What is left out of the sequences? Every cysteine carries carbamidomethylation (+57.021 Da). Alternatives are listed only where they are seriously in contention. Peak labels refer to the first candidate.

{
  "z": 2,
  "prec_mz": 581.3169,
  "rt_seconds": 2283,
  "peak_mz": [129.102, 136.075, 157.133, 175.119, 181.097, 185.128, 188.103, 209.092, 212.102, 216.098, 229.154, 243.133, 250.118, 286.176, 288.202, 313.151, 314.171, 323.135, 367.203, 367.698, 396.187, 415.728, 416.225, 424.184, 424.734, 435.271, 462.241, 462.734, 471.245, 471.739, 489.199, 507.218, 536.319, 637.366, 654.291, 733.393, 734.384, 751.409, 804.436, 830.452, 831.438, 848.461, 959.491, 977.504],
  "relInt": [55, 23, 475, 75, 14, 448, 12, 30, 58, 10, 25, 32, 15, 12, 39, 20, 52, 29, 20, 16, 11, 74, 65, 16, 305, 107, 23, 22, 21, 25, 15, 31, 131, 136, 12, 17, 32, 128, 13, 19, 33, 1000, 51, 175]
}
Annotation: {"175.119": "y1+ +R", "288.202": "y2+ +L", "435.271": "y3+ +F", "536.319": "y4+ +T", "637.366": "y5+ +T", "751.409": "y6+ +N", "848.461": "y7+ +P", "424.734": "y7++", "977.504": "y8+ +E", "185.128": "b2+ +AL", "314.171": "b3+ +E", "733.393": "y6-H2O+", "734.384": "y6-NH3+", "367.203": "y6-H2O++", "367.698": "y6-NH3++", "830.452": "y7-H2O+", "831.438": "y7-NH3+", "415.728": "y7-H2O++", "416.225": "y7-NH3++", "959.491": "y8-H2O+", "157.133": "a2+", "286.176": "a3+", "188.103": "int NT-CO", "212.102": "int PN", "216.098": "int NT", "243.133": "int LE", "313.151": "int PNT"}
Matches:
1. ALEPNTTFLR (secure)
Mods: none
Theoretical neutral mass: 1160.6190 Da
Precursor error: +0.2 ppm
Bonds covered: 8 of 9
Protein: Fanconi anemia group E protein (FANCE, Q9HB96)
Location: 515-524
Taxon: Homo sapiens
Neutral mass: 1160.619 Da

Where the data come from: Organism(s): Homo sapiens. Which fragmentation method? HCD.